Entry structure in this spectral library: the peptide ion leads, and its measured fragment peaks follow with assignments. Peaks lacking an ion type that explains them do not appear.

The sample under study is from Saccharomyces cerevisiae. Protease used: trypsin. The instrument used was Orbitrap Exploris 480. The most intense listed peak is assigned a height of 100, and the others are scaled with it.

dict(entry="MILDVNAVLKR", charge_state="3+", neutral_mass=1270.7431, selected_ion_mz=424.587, ms2={104.053: (46, "imm(M)"), 158.093: (4, "y1-17"), 175.119: (23, "y1"), 187.108: (14, "int(DV-28)"), 201.124: (29, "int(LD-28)"), 215.103: (5, "int(DV)"), 217.137: (100, "a2"), 229.118: (22, "int(LD)"), 245.133: (9, "b2"), 285.157: (4, "int(VNA)"), 303.213: (6, "y2"), 350.725: (7, "y6^2"), 399.273: (4, "y3-17"), 400.259: (7, "y7^2"), 416.297: (21, "y3"), 457.775: (8, "y8^2"), 514.315: (7, "y9^2"), 515.375: (17, "y4"), 586.404: (30, "y5"), 683.420: (8, "y6-17"), 700.447: (40, "y6"), 782.492: (5, "y7-17"), 799.513: (14, "y7"), 897.511: (6, "y8-17"), 914.541: (22, "y8")})
Match confidence: 99%